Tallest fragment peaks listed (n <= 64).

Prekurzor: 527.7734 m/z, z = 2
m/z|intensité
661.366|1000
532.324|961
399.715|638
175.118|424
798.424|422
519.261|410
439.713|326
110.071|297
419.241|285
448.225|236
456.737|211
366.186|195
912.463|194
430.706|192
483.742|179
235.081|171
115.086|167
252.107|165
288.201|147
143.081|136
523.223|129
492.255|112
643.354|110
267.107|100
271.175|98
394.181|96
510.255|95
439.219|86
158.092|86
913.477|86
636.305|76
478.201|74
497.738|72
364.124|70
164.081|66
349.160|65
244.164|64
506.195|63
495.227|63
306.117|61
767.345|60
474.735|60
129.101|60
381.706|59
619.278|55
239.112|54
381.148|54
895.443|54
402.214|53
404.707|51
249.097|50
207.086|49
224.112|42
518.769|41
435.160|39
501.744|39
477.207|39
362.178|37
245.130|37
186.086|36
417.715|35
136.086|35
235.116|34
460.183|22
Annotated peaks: {"175.12": "y1 +R", "288.20": "y2 +L", "419.24": "y3 +M", "532.32": "y4 +L", "661.37": "y5 +E", "798.42": "y6 +H", "399.72": "y6^2+", "912.46": "y7 +N", "456.74": "y7^2+", "492.26": "y8^2+ +A", "143.08": "b2 +AA", "394.18": "b4 +NH", "523.22": "b5 +E", "636.31": "b6 +L", "767.35": "b7 +M", "158.09": "y1-17", "271.18": "y2-17", "402.21": "y3-17", "643.35": "y5-18", "895.44": "y7-17", "448.23": "y7-17^2+", "483.74": "y8-17^2+", "239.11": "b3-18", "506.20": "b5-17", "619.28": "b6-17", "115.09": "a2", "366.19": "a4", "495.23": "a5", "518.77": "prec-18^2+", "519.26": "prec-17^2+", "186.09": "int. AN", "224.11": "int. NH-28", "245.13": "int. LM", "249.10": "int. HE-18", "252.11": "int. NH", "267.11": "int. HE", "381.15": "int. NHE", "110.07": "imm H"}
Possible identities:
1) AANHELMLR (confidence 99%)
Modified residues: none
Monoisotopic mass: 1053.5389 Da
Precursor error: -6.3 ppm
Matched intensity: 79%
Backbone bonds with an ion: 8 of 8
Protein: Coiled-coil domain-containing protein 89 (CCDC89, Q8N998)
Position in protein: 130-138
Organism: Homo sapiens

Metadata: Taxon: Homo sapiens. The peptide ions were fragmented by HCD.